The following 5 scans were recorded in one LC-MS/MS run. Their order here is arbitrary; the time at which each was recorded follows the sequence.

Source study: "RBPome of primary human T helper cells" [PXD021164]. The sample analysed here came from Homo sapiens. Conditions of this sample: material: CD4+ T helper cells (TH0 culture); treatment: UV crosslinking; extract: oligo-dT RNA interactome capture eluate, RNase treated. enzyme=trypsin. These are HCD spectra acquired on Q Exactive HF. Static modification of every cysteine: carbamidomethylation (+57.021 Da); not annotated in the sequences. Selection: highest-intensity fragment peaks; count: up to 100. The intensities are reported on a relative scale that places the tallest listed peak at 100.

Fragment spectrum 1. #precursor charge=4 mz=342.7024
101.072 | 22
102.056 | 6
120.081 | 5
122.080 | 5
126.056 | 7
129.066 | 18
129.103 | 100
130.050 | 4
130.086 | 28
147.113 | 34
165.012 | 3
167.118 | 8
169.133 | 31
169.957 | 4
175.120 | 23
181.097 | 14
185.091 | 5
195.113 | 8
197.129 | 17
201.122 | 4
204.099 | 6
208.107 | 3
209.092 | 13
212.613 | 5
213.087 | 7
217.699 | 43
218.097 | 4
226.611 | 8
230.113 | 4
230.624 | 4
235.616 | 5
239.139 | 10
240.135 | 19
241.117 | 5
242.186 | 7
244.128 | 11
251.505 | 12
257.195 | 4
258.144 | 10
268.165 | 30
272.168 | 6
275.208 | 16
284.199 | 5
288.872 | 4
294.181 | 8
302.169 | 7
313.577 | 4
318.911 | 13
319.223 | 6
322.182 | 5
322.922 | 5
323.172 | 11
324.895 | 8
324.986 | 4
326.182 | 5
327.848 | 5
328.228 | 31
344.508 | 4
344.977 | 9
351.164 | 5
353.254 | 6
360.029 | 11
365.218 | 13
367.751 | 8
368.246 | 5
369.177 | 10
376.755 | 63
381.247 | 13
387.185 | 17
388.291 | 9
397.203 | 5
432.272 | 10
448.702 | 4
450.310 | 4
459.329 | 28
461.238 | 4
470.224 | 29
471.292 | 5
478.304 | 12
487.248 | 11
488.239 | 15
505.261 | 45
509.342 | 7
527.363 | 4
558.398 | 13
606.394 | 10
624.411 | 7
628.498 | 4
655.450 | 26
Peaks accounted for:
- imm. Q, 101.072
- imm. E, 102.056
- y1-H2O, 129.103
- y1-NH3, 130.086
- y1, 147.113
- b3-H2O++, 185.091
- b4-H2O++, 235.616
- b2-H2O, 240.135
- b2-NH3, 241.117
- y7+++, 251.505
- y2-H2O, 257.195
- b2, 258.144
- int PVA, 268.165
- y2, 275.208
- int VAL, 284.199
- int PPV, 294.181
- int QPP, 323.172
- y6++, 328.228
- int PPVA, 365.218
- b3-H2O, 369.177
- y7++, 376.755
- int PVAL, 381.247
- b3, 387.185
- y3, 388.291
- y8-NH3++, 432.272
- y4, 459.329
- b4-H2O, 470.224
- int PPVAL, 478.304
- b4, 488.239
- int PVALK, 509.342
- y5, 558.398
- int PPVALK, 606.394
- y6, 655.450
Leading candidate: KEETQPPVALKK [0.99]
tR = 30.0 min

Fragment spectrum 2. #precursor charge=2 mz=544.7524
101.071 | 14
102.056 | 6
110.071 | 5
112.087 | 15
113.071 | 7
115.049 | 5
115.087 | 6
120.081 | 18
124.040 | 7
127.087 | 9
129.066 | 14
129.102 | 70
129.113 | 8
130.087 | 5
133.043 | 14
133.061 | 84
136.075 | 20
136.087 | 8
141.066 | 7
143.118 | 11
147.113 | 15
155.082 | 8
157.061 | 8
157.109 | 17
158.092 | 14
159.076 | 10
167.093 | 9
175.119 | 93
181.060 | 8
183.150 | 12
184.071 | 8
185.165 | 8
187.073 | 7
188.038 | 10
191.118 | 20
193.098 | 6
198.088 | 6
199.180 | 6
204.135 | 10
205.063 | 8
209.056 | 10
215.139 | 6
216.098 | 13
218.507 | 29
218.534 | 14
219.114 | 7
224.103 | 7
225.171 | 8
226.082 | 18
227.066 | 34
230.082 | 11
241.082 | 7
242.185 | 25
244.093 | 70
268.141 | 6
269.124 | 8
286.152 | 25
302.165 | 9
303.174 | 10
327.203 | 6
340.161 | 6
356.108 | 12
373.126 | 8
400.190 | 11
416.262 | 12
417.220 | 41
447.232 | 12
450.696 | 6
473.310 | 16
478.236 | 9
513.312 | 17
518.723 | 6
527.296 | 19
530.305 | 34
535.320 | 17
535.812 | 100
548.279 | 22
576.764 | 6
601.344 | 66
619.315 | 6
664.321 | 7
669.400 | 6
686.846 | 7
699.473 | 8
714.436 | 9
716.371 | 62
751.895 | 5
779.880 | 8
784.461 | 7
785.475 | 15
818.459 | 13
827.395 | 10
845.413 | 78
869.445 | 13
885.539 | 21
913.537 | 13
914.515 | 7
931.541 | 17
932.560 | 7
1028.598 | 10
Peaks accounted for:
- imm. Q, 101.071
- imm. E, 102.056
- imm. R-NH3, 112.087
- imm. R, 129.113
- y1-H2O, 157.109
- y1-NH3, 158.092
- y1, 175.119
- a2, 216.098
- b2-H2O, 226.082
- b2-NH3, 227.066
- b2, 244.093
- y2-NH3, 286.152
- y2, 303.174
- b3-NH3, 356.108
- y3-NH3, 400.190
- y3, 417.220
- y8-H2O++, 478.236
- y4, 530.305
- y5, 601.344
- y6, 716.371
- y7-H2O, 827.395
- y7, 845.413
Leading candidate: DQEDALNQR [0.99]
tR = 35.8 min

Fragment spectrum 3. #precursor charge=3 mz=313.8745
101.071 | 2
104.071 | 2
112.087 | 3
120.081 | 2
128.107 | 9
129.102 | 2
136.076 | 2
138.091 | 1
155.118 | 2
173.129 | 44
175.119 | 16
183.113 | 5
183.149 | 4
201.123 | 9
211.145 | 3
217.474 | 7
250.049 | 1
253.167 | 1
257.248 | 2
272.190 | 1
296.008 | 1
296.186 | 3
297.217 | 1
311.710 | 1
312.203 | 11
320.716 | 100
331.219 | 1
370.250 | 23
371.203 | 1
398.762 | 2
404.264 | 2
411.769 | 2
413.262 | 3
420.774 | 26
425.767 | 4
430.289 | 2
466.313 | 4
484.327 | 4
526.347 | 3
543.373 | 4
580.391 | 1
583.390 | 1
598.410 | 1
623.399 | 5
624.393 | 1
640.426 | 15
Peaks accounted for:
- imm. R-NH3, 112.087
- a2, 173.129
- y1, 175.119
- b2-H2O, 183.113
- int PL-CO, 183.149
- b2, 201.123
- int PL, 211.145
- y4++, 272.190
- y5-NH3++, 312.203
- y5++, 320.716
- y2, 331.219
- y6++, 370.250
- y7-H2O++, 411.769
- y3-NH3, 413.262
- y7++, 420.774
- y3, 430.289
- int PLVR, 466.313
- y4-NH3, 526.347
- y4, 543.373
- y5-NH3, 623.399
- y5, 640.426
Leading candidate: VTVPLVRR [0.99]
tR = 49.3 min

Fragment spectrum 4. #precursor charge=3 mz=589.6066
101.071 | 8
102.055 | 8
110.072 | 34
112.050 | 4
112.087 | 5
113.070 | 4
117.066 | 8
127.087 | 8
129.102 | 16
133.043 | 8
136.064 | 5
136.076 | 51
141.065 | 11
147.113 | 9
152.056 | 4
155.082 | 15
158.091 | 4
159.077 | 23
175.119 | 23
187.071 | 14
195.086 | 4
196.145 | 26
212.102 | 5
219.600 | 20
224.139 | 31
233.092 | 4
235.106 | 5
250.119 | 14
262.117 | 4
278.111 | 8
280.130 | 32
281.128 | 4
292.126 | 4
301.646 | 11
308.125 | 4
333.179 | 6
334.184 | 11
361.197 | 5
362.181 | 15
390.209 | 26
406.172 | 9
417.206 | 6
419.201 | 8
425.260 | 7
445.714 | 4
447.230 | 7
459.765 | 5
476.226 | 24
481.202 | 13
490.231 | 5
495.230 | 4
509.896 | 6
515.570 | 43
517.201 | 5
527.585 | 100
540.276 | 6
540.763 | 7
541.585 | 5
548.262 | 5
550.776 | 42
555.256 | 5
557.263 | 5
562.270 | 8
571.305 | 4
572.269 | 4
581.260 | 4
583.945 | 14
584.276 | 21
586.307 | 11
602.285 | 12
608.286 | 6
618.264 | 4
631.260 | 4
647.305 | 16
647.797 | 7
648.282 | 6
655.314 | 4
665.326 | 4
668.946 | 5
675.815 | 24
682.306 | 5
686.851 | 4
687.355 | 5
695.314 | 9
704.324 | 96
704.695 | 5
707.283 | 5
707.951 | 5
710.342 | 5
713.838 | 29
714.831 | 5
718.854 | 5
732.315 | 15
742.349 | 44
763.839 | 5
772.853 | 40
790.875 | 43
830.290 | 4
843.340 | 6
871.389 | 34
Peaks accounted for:
- imm. E, 102.055
- imm. R-NH3, 112.087
- y1-NH3, 158.091
- a2, 159.077
- y1, 175.119
- b2, 187.071
- y6++, 301.646
- y4, 390.209
- int PGPND, 481.202
- b10++, 490.231
- y15+++, 495.230
- y16+++, 527.585
- y11++, 550.776
- y6-H2O, 584.276
- y6, 602.285
- y12++, 608.286
- y14++, 713.838
- y15++, 742.349
- y16++, 790.875
Leading candidate: GEPGPNDVRGGEPDGSAR [0.99]
tR = 38.4 min

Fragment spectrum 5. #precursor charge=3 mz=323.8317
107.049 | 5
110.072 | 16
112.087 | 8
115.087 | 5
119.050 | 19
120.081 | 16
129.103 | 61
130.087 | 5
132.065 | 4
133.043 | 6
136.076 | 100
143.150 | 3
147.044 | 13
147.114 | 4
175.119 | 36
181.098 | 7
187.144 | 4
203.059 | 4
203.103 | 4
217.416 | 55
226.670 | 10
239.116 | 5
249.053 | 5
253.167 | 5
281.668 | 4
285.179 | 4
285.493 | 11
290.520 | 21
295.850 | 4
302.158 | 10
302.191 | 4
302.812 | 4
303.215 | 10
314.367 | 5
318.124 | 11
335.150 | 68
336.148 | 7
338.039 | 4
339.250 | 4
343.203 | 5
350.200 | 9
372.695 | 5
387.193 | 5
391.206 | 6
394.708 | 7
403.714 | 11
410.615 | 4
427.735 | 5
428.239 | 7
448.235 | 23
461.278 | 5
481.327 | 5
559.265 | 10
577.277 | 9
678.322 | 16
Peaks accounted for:
- imm. R-NH3, 112.087
- imm. C(cam), 133.043
- imm. Y, 136.076
- y1, 175.119
- y2-NH3, 318.124
- y2, 335.150
- y6-H2O++, 394.708
- y6++, 403.714
- y3, 448.235
- y4-H2O, 559.265
- y4, 577.277
- y5, 678.322
Leading candidate: YKTELCR [0.99]
tR = 31.3 min